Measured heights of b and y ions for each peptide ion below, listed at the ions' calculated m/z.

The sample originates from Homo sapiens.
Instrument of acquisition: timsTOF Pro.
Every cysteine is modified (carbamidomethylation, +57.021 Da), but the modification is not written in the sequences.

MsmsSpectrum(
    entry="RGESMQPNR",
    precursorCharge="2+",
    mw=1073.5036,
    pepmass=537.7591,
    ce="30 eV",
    data={
    343.1725: (807, "b3"),
    386.2146: (161, "y3"),
    514.2732: (403, "y4"),
    561.2449: (1000, "b5"),
    645.3137: (548, "y5"),
    689.3035: (1000, "b6"),
    732.3458: (952, "y6"),
    786.3563: (161, "b7"),
    861.3883: (661, "y7"),
    900.3992: (161, "b8"),
    918.4098: (758, "y8")
}
)

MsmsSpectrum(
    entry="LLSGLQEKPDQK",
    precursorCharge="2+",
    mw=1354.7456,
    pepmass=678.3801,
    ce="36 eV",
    data={
    275.1714: (901, "y2"),
    314.2074: (360, "b3"),
    371.2289: (1000, "b4"),
    390.1983: (496, "y3"),
    484.3130: (261, "b5"),
    487.2511: (703, "y4"),
    612.3715: (90, "b6"),
    615.3461: (775, "y5"),
    741.4141: (216, "b7"),
    744.3887: (406, "y6"),
    869.5091: (117, "b8"),
    872.4472: (216, "y7"),
    1042.5527: (414, "y9"),
    1081.5887: (180, "b10"),
    1129.5848: (207, "y10"),
    1242.6688: (234, "y11")
}
)

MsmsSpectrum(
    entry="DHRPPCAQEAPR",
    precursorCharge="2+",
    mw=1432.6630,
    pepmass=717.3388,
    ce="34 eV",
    data={
    272.1717: (720, "y2"),
    343.2088: (1000, "y3"),
    409.1942: (613, "b3"),
    671.3471: (347, "y6"),
    1025.4833: (560, "y9"),
    1091.4688: (320, "b9")
}
)

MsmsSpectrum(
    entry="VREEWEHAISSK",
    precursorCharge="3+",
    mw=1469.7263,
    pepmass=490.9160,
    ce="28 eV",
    data={
    234.1448: (282, "y2"),
    415.1956: (402, "b6++"),
    434.2609: (419, "y4"),
    479.2431: (744, "y8++"),
    483.7250: (675, "b7++"),
    505.2980: (376, "y5"),
    514.2620: (1000, "b4"),
    519.2436: (393, "b8++"),
    575.7856: (205, "b9++"),
    619.3016: (171, "b10++"),
    642.3569: (103, "y6"),
    700.3413: (359, "b5"),
    771.3995: (85, "y7"),
    829.3839: (427, "b6"),
    966.4428: (222, "b7"),
    1037.4800: (410, "b8")
}
)

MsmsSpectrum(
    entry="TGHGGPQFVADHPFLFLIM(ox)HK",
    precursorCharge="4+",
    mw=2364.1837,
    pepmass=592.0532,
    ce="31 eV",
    data={
    284.1717: (792, "y2"),
    296.1353: (208, "b3"),
    318.1484: (192, "b7++"),
    353.1568: (184, "b4"),
    391.6826: (440, "b8++"),
    402.7255: (408, "y6++"),
    410.1783: (888, "b5"),
    431.2071: (536, "y3"),
    441.2169: (208, "b9++"),
    507.2310: (400, "b6"),
    534.2489: (440, "b11++"),
    544.2912: (80, "y4"),
    581.3281: (328, "y9++"),
    602.7783: (320, "b12++"),
    635.2896: (920, "b7"),
    649.8575: (168, "y10++"),
    651.3047: (368, "b13++"),
    657.3752: (472, "y5"),
    724.8389: (192, "b14++"),
    742.8896: (336, "y12++"),
    781.3810: (1000, "b15++"),
    782.3580: (448, "b8"),
    792.4238: (360, "y13++"),
    804.4437: (80, "y6"),
    865.9580: (272, "y14++"),
    881.4265: (424, "b9"),
    911.4572: (240, "b17++"),
    929.9873: (608, "y15++"),
    952.4636: (408, "b10"),
    1035.5352: (336, "y18++"),
    1064.5962: (360, "y8"),
    1067.4905: (80, "b11"),
    1161.6489: (248, "y9")
}
)

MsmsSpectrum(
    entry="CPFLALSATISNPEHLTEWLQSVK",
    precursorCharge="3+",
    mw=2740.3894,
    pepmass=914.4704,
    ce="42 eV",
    data={
    246.1812: (271, "y2"),
    333.2133: (178, "y3"),
    405.1591: (1000, "b3"),
    461.2718: (415, "y4"),
    518.2432: (415, "b4"),
    589.2803: (517, "b5"),
    620.8379: (305, "y10++"),
    685.3591: (331, "y11++"),
    702.3643: (356, "b6"),
    733.8856: (992, "y12++"),
    760.4352: (424, "y6"),
    789.3964: (169, "b7"),
    790.9070: (229, "y13++"),
    819.9009: (373, "b15++"),
    834.4230: (466, "y14++"),
    860.4335: (186, "b8"),
    876.4429: (339, "b16++"),
    889.4778: (85, "y7"),
    890.9650: (449, "y15++"),
    941.4889: (212, "y16++"),
    961.4811: (449, "b9"),
    977.0074: (280, "y17++"),
    990.5255: (517, "y8"),
    1020.5234: (602, "y18++"),
    1077.0656: (203, "y19++"),
    1103.6095: (322, "y9"),
    1112.5841: (220, "y20++"),
    1161.5973: (347, "b11"),
    1169.1261: (390, "y21++"),
    1240.6685: (237, "y10"),
    1242.6603: (322, "y22++")
}
)

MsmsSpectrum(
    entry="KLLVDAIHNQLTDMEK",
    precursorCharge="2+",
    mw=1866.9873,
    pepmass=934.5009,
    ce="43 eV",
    data={
    355.2704: (647, "b3"),
    407.1959: (451, "y3"),
    569.3657: (863, "b5"),
    640.4028: (1000, "b6"),
    978.4561: (726, "y8")
}
)

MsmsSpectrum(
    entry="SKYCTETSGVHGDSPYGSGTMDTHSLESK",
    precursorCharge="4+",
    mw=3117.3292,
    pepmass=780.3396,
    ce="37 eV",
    data={
    363.1874: (535, "y3"),
    379.1976: (475, "b3"),
    401.2087: (414, "y7++"),
    476.2715: (242, "y4"),
    539.2283: (101, "b4"),
    563.3035: (455, "y5"),
    574.7662: (606, "y10++"),
    603.2770: (111, "y11++"),
    640.2759: (303, "b5"),
    646.7930: (222, "y12++"),
    675.3037: (242, "y13++"),
    700.3624: (1000, "y6"),
    870.3662: (101, "b7"),
    885.3754: (485, "b16++"),
    913.8862: (384, "b17++"),
    916.4371: (222, "y8"),
    985.9129: (596, "b19++"),
    1113.4882: (404, "b10"),
    1278.5237: (525, "b24++"),
    1509.6274: (101, "b14")
}
)

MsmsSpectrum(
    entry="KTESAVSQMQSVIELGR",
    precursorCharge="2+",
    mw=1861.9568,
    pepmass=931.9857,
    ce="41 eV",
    data={
    232.1404: (864, "y2"),
    345.2245: (420, "y3"),
    446.2245: (125, "b4"),
    474.2671: (375, "y4"),
    517.2617: (295, "b5"),
    587.3511: (568, "y5"),
    616.3301: (602, "b6"),
    703.3621: (1000, "b7"),
    773.4516: (341, "y7"),
    831.4207: (489, "b8"),
    901.5101: (511, "y8"),
    962.4612: (307, "b9"),
    1247.6412: (261, "y11"),
    1276.6202: (455, "b12"),
    1346.7097: (466, "y12")
}
)

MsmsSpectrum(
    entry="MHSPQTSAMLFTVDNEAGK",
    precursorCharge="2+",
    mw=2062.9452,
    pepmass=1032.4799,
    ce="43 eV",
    data={
    269.1067: (708, "b2"),
    356.1387: (632, "b3"),
    404.2140: (538, "y4"),
    518.2569: (717, "y5"),
    581.2501: (604, "b5"),
    633.2839: (396, "y6"),
    682.2977: (94, "b6"),
    732.3522: (519, "y7"),
    769.3298: (245, "b7"),
    833.4000: (792, "y8"),
    840.3669: (311, "b8"),
    971.4073: (481, "b9"),
    980.4683: (1000, "y9"),
    1084.4915: (349, "b10"),
    1093.5524: (387, "y10"),
    1224.5929: (189, "y11"),
    1231.5598: (94, "b11")
}
)

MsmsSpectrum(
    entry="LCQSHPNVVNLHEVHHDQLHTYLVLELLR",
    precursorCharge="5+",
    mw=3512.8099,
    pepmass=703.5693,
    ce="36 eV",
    data={
    274.1220: (290, "b2"),
    288.2030: (466, "y2"),
    401.2871: (473, "y3"),
    402.1806: (305, "b3"),
    489.2126: (244, "b4"),
    518.2557: (76, "b9++"),
    530.3297: (366, "y4"),
    626.2715: (153, "b5"),
    628.8717: (244, "y10++"),
    643.4138: (1000, "y5"),
    700.3486: (435, "b12++"),
    742.4822: (504, "y6"),
    749.4431: (809, "y12++"),
    764.8699: (214, "b13++"),
    855.5662: (160, "y7"),
    875.4860: (290, "y14++"),
    936.4356: (412, "b8"),
    944.0154: (412, "y15++"),
    951.4630: (160, "b16++"),
    993.5496: (176, "y16++"),
    1018.6295: (817, "y8"),
    1058.0709: (466, "y17++"),
    1073.0057: (351, "b18++"),
    1119.6772: (542, "y9"),
    1126.6003: (168, "y18++"),
    1149.5470: (176, "b10"),
    1183.1425: (84, "y19++")
}
)

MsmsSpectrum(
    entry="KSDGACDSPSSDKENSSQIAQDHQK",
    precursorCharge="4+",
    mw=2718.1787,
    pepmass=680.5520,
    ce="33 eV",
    data={
    275.1714: (412, "y2"),
    363.6801: (728, "y6++"),
    367.6423: (570, "b7++"),
    411.1584: (562, "b8++"),
    412.2303: (465, "y3"),
    420.2221: (395, "y7++"),
    459.2198: (1000, "b5"),
    459.6847: (579, "b9++"),
    484.2514: (412, "y8++"),
    503.2007: (833, "b10++"),
    527.2573: (438, "y4"),
    527.7675: (342, "y9++"),
    619.2504: (377, "b6"),
    628.3049: (456, "y11++"),
    655.3158: (562, "y5"),
    692.8262: (96, "y12++"),
    726.3529: (597, "y6"),
    734.2774: (807, "b7"),
    756.8737: (228, "y13++"),
    789.8205: (614, "b15++"),
    814.3871: (518, "y14++"),
    821.3094: (807, "b8"),
    833.3365: (500, "b16++"),
    839.4370: (421, "y7"),
    857.9032: (553, "y15++"),
    876.8525: (316, "b17++"),
    901.4192: (351, "y16++"),
    940.8818: (675, "b18++"),
    949.9456: (193, "y17++"),
    967.4955: (386, "y8"),
    993.4616: (228, "y18++"),
    1005.3942: (219, "b10"),
    1054.5276: (237, "y9"),
    1207.4531: (88, "b12"),
    1255.6025: (175, "y11")
}
)